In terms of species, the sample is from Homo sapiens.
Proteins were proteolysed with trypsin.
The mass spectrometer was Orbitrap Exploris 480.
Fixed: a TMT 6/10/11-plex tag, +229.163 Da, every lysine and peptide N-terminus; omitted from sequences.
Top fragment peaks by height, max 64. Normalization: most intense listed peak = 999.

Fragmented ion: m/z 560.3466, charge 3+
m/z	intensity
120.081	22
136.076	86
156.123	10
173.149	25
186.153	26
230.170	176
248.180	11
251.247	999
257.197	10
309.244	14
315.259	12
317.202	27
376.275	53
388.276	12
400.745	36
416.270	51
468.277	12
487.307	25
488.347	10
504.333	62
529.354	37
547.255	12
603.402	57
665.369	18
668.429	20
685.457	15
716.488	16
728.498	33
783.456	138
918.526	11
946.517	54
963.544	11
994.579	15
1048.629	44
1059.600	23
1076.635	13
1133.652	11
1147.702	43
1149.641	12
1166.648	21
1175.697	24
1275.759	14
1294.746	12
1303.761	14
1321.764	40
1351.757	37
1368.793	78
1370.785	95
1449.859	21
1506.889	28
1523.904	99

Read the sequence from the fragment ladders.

A precursor at m/z 560.3466 with charge 3+ means a neutral mass of 1678.018 Da.

In the y series, reading runs from the C-terminus and begins at water plus a proton (19.018):
y1 376.275: +357.257 = K(+229.16)
y2 504.333: +128.058 = Q
y3 603.402: +99.069 = V
y4 716.488: +113.086 = L/I
y6 994.579: +278.091 = a gap, perhaps D + Y, or F + M, or M + M(+15.99)
MH+ - last y ion: 684.45 = unidentified residues

b ladder (N-terminus first), start = proton (1.007):
b1 317.202: +316.195 = S with the terminal +229.16
b2 416.270: +99.068 = V
b3 529.354: +113.084 = L/I
b4 685.457: +156.103 = R
b6 963.544: +278.087 = a gap, perhaps D + Y, or M + M(+15.99)
b7 1076.635: +113.091 = L/I
b8 1175.697: +99.062 = V
b9 1303.761: +128.064 = Q
Spacing between the final b ion and MH+ minus water: 357.25 = K(+229.16)

The steps fix SVLR(278.087 Da)LVQK, where a mass stands for residues that they leave open. Read L as L or I.

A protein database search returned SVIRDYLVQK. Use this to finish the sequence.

DY accounts for the 278.087 gap (calc. 278.090).
Calculated mass 1678.018 Da; observed 1678.018 Da.

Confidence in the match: 99%
Peak annotations:
136.076 → imm(Y)
230.170 → cleaved tag
317.202 → b1
376.275 → y1
388.276 → a2
400.745 → b5 2+
416.270 → b2
487.307 → y2-NH3
504.333 → y2
529.354 → b3
603.402 → y3
668.429 → b4-NH3
685.457 → b4
716.488 → y4
783.456 → b5-NH3
946.517 → b6-NH3
963.544 → b6
994.579 → y6
1048.629 → a7
1059.600 → b7-NH3
1076.635 → b7
1133.652 → y7-NH3
1147.702 → a8
1175.697 → b8
1275.759 → a9
1303.761 → b9